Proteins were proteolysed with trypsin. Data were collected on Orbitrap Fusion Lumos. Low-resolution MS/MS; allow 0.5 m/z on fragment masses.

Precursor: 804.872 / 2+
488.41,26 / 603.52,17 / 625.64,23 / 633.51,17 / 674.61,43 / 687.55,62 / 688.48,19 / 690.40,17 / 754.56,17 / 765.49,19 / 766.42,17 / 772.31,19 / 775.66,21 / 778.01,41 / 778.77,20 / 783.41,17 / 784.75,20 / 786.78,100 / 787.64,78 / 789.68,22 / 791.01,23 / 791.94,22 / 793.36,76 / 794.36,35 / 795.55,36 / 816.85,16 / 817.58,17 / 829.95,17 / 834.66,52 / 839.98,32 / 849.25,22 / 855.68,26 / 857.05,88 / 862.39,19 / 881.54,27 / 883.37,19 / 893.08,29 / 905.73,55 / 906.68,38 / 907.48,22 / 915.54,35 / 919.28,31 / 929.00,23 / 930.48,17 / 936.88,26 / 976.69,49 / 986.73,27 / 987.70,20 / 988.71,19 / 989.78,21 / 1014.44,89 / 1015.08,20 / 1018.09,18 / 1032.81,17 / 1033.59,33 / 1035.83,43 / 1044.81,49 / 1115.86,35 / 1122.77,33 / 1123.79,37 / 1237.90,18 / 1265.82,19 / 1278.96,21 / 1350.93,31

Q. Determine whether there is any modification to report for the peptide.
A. No modification to report.

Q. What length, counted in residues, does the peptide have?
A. Residues: 13.

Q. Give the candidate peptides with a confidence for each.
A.
#1 EENLFAAFSYFDR | 95%

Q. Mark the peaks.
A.
y(5)	687.55
y(6)	834.66
y(7)	905.73
y(8)	976.69
y(9)	1123.79
y(11)	1350.93
b(5)	633.51
b(7)	775.66
y(6)-NH3	817.58
precursor-H2O++	795.55
y(5) 13C	688.48
y(7) 13C	906.68